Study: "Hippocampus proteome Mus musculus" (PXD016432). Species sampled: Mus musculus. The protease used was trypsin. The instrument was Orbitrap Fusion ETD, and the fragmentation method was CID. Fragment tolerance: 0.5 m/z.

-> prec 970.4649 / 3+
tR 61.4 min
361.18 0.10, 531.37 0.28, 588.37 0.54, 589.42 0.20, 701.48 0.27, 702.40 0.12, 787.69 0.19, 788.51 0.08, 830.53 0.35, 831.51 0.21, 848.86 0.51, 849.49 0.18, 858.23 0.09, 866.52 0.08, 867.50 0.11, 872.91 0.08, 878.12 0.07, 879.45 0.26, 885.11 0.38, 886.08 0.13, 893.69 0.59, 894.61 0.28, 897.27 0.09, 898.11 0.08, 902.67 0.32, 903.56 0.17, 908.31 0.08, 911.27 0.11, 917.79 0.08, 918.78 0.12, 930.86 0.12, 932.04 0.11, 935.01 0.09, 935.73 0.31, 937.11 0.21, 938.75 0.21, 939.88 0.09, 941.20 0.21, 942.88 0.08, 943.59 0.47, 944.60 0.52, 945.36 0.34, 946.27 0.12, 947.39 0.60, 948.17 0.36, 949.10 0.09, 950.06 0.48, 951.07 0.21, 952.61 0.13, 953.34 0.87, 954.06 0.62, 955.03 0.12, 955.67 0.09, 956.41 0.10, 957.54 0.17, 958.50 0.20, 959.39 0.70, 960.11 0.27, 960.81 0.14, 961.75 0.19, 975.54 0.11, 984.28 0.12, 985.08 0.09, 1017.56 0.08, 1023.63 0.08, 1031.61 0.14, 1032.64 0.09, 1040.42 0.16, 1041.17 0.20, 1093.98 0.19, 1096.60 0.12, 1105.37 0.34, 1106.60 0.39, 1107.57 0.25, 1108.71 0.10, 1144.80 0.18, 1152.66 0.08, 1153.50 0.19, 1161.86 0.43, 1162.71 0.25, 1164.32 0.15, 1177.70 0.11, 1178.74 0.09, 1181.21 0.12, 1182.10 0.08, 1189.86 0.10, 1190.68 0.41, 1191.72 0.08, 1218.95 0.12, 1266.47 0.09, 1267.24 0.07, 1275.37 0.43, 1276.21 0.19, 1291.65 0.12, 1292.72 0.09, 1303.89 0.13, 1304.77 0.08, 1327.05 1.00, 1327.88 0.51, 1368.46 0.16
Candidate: (+43.01)-EQPLDEEMKEAFQNAYLELGGLGER
P(correct): 0.70
Alternatives: EQPLDEEMK(+43.01)EAFQNAYLELGGLGER - 0.10
Too few site-determining ions to place the modification firmly.
Observed mass: 2908.373 Da
Annotated peaks for the leading candidate:
361.18: y3
531.37: y5
588.37: y6
589.42: y6+i
701.48: y7
702.40: y7+i
830.53: y8
831.51: y8+i
902.67: b15²⁺
943.59: y9
1105.37: b18²⁺
1106.60: y10
1107.57: y10+i
1161.86: b19²⁺
1177.70: y11
1178.74: y11+i
1181.21: b20-H2O²⁺
1275.37: b22²⁺
1291.65: y12
1292.72: y12+i
1303.89: b23²⁺
1368.46: b24²⁺